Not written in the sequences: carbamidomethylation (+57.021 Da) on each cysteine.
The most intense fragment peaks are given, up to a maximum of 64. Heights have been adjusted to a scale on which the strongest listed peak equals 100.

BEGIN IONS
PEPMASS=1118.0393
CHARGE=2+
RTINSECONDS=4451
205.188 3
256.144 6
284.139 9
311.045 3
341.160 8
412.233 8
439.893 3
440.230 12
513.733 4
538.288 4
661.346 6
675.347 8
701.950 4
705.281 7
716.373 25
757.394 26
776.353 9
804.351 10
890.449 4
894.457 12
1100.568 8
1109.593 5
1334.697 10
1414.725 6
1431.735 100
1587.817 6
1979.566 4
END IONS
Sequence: FGCPWGVPPETIHPGNVQSR 0.90
Calculated mass: 2234.0691 Da
Bonds covered: 6 of 19
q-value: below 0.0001
Observed mass: 2234.064 Da
Order taken from the database: F1-W5, P9-I12, P14-R20
Annotation: y(13) (1431.74) | y(7) (757.39) | y(13)++ (716.37) | internal PWGV (440.23) | y(8) (894.46) | y(12) (1334.70) | b(7) (804.35) | internal PW (284.14) | a(7) (776.35) | internal PWG (341.16) | internal PPETIH (675.35) | b(6) (705.28) | internal PW-CO (256.14) | y(13)-NH3 (1414.73) | y(15) (1587.82) | internal PPETI (538.29)

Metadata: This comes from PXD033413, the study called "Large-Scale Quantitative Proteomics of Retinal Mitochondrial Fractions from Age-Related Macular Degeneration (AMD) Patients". The material is from Homo sapiens. Sample details: material: retinal pigment epithelium, organelle-enriched fraction; clinical group: early AMD (Minnesota Grading System stage 2). Proteins were proteolysed with trypsin. The spectra were recorded on Orbitrap Fusion Lumos.